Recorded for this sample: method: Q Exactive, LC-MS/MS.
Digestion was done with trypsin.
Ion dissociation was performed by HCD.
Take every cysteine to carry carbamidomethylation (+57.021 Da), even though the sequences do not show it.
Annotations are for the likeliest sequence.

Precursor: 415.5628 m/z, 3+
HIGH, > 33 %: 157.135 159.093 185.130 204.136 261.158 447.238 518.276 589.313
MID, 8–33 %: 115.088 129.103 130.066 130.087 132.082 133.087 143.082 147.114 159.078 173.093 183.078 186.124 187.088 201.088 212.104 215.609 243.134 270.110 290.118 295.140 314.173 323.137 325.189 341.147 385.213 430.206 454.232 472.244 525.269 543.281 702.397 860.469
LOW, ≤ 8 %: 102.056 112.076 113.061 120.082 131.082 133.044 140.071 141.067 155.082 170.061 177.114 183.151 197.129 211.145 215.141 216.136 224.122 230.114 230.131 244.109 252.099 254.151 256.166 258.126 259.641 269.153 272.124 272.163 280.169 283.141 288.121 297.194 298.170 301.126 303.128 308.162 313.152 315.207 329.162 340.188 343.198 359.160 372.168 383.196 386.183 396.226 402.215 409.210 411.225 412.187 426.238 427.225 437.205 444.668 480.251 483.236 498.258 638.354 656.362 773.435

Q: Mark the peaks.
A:
147.114: y1+
204.136: y2+
261.158: y3+
131.082: y3++
447.238: y4+
224.122: y4++
518.276: y5+
259.641: y5++
589.313: y6+
702.397: y7+
773.435: y8+
860.469: y9+
185.130: b2+
314.173: b3+
385.213: b4+
472.244: b5+
543.281: b6+
656.362: b7+
129.103: y1-H2O+
130.087: y1-NH3+
186.124: y2-H2O+
215.609: y4-NH3++
454.232: b5-H2O+
525.269: b6-H2O+
638.354: b7-H2O+
157.135: a2+
115.088: int AA-CO
141.067: int AS-H2O
143.082: int AA
159.078: int AS
173.093: int Q[+0.9840]A-CO
201.088: int Q[+0.9840]A
212.104: int ASA-H2O
215.141: int LQ[+0.9840]-CO
230.114: int ASA
230.131: int AW-CO
243.134: int LQ[+0.9840]
244.109: int WG
254.151: int SAL-H2O
256.166: int ALA
258.126: int AW
270.110: int Q[+0.9840]AS-H2O
272.163: int SAL
288.121: int Q[+0.9840]AS
329.162: int AAW
343.198: int ASAL
359.160: int Q[+0.9840]ASA
372.168: int AWGG
386.183: int AAWG
159.093: W immonium

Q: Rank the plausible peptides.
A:
- ALQ[+0.9840]ASALAAWGGK, very strong, 99%

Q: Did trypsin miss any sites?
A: Count: 0.

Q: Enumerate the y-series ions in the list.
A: y1, y2, y3, y4, y5, y6, y7, y8 and y9.

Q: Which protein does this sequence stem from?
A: Fructose-bisphosphate aldolase B (ALDOB, P05062), residues 305 to 317.

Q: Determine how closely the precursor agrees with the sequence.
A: A theoretical m/z of 415.5593 puts the error at +8.4 ppm.